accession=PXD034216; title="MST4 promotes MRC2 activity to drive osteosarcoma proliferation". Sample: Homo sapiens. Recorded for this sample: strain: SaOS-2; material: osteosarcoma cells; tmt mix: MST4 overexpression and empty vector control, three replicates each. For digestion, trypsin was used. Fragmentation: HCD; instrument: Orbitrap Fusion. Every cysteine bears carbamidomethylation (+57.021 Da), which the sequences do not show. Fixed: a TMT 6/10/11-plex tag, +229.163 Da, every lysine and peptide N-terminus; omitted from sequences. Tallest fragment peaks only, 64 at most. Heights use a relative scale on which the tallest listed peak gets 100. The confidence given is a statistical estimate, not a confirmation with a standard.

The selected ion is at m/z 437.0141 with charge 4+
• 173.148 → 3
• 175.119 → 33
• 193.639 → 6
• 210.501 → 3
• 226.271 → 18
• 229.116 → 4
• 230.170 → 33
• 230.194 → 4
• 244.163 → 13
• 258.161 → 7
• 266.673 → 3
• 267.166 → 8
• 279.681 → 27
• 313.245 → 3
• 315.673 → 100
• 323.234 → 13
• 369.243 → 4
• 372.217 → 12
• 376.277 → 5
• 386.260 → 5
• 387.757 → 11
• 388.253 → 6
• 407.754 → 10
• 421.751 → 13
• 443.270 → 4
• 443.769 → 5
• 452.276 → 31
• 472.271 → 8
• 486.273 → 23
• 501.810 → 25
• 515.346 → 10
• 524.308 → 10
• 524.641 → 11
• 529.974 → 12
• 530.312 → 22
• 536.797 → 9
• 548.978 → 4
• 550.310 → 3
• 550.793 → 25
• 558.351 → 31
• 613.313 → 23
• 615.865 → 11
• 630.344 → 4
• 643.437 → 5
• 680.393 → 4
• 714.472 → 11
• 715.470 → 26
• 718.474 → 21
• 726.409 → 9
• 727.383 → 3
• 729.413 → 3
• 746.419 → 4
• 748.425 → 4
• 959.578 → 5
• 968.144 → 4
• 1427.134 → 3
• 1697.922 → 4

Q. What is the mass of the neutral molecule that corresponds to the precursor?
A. With 1.00728 as the proton mass, (m/z − 1.00728) × 4 = 1744.027 Da.

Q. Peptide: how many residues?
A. Number of residues: 10.

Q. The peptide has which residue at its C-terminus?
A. R (arginine).

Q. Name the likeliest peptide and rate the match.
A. REDLVEEIKR
ID confidence: confident

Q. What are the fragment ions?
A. 175.119 y1; 193.639 b1++; 229.116 internal DL; 230.170 intact tag; 258.161 b2++; 279.681 y7++++; 315.673 b3++; 323.234 y3++; 372.217 b4++; 387.757 y4++; 421.751 b5++; 443.270 y5-H2O++; 443.769 y5-NH3++; 452.276 y5++; 486.273 b6++; 501.810 y6++; 515.346 y2-NH3; 524.308 b9+++; 524.641 b9+++ 13C; 550.793 b7++; 558.351 y7++; 613.313 b3-NH3; 615.865 y8++; 630.344 b3; 680.393 y9++; 726.409 b4-NH3